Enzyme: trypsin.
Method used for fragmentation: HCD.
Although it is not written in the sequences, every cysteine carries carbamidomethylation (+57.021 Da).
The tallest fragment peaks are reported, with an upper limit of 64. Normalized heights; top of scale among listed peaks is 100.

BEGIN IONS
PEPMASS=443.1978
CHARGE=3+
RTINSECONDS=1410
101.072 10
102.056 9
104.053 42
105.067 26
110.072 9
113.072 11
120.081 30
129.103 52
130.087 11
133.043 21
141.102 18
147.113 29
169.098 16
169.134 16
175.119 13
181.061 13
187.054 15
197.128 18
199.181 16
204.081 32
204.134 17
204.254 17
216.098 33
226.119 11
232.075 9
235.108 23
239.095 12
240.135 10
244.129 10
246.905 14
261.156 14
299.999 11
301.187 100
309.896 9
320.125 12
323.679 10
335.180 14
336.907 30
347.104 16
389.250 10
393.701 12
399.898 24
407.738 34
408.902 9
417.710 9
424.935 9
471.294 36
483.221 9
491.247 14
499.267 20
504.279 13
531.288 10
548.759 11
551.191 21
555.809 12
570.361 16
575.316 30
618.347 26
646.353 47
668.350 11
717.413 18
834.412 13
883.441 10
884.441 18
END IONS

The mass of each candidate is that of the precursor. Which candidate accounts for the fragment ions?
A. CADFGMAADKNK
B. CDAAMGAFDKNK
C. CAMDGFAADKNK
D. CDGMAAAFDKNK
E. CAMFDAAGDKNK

A, which is CADFGMAADKNK. Matched b and y ions per candidate: 14 for A, 6 for B, 9 for C, 4 for D and 6 for E.

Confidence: confident
Annotated peaks:
* 104.053 = imm. M
* 120.081 = imm. F
* 129.103 = y1-H2O
* 130.087 = y1-NH3
* 133.043 = a1
* 147.113 = y1
* 204.081 = a2
* 232.075 = b2
* 244.129 = y2-NH3
* 261.156 = y2
* 320.125 = internal-DFG
* 323.679 = y6²⁺
* 347.104 = b3
* 389.250 = y3
* 417.710 = y8²⁺
* 491.247 = y9²⁺
* 504.279 = y4
* 548.759 = y10²⁺
* 551.191 = b5
* 575.316 = y5
* 646.353 = y6
* 834.412 = y8